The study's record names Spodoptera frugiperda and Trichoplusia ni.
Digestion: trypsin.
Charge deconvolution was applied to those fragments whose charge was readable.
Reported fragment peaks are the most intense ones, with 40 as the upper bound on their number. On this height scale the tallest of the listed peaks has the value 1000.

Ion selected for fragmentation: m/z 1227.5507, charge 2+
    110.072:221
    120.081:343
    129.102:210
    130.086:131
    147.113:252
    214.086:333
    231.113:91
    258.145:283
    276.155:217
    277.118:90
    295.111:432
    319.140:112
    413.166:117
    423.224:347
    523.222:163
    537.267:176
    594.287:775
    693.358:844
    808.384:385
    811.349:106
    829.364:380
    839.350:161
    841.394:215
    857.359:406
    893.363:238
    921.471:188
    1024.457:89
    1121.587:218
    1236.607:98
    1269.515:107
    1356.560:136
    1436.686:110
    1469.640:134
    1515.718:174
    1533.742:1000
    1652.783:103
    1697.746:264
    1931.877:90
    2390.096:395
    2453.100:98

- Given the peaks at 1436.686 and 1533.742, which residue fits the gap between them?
  The match is proline (P): gap 97.056, residue mass 97.053.

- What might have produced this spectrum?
  FM[Oxidation]IDC[Carbamidomethyl]THPAEDSILDVGNFEK [secure, 99%]

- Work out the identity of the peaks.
  110.07	Imm-H
120.08	Imm-F
129.10	y1-H2O
130.09	y1-NH3
147.11	y1
231.11	b2-CH4SO
258.15	y2-H2O
276.16	y2
277.12	int(FE)
295.11	b2
319.14	int(GNF)
413.17	int(PAED)
423.22	y3
523.22	b4
537.27	y4
594.29	y5
693.36	y6
808.38	y7
857.36	b7-CH4SO
921.47	y8
1121.59	y10
1236.61	y11
1269.52	b11-CH4SO
1356.56	b12-CH4SO
1436.69	y13
1469.64	b13-CH4SO
1533.74	y14
1652.78	y15-H2O
1697.75	b15-CH4SO
1931.88	y17

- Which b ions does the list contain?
  b2 and b4.

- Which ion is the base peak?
  The signal at m/z 1533.742 corresponds to y14, namely the last 14 residues (PAEDSILDVGNFEK), charge 1+.